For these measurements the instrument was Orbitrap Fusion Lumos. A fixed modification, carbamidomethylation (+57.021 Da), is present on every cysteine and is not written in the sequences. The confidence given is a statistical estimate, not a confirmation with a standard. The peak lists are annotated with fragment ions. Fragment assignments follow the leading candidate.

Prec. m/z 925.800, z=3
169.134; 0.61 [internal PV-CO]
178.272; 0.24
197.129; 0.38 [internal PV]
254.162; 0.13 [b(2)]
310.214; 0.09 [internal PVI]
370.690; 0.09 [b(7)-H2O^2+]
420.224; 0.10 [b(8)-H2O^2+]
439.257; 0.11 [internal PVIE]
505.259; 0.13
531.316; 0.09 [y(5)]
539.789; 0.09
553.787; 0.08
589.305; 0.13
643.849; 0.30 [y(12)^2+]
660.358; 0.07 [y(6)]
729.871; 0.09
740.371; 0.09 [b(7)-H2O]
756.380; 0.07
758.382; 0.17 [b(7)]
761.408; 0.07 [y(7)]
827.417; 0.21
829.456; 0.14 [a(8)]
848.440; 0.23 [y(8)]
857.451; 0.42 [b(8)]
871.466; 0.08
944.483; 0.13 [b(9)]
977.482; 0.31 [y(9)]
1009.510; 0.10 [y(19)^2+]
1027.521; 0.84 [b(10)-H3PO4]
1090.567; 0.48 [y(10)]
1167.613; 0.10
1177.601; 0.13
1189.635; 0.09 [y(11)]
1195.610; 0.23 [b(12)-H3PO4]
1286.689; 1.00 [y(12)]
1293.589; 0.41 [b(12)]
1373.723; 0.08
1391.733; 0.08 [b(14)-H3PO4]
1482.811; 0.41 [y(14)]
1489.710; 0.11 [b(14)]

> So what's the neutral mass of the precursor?
2774.378 Da, the result of (m/z minus 1.00728) times 3.

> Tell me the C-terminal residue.
That is lysine (K).

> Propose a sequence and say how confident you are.
RPSTSQTVST(ph)PAPVPVIESTEAIEAK
Match probability: 0.95
Alternative assignments: none

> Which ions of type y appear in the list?
y5, y6, y7, y8, y9, y10, y11, y12, y14 and y19.

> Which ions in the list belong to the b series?
b2, b7, b8, b9, b12 and b14.

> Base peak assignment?
Ion y(12) is the peak at m/z 1286.689: the last 12 residues (PVIESTEAIEAK), charge 1+.

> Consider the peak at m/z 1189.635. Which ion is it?
Ion: y(11). m/z: 1189.635. Corresponds to the last 11 residues (VIESTEAIEAK), charge 1+.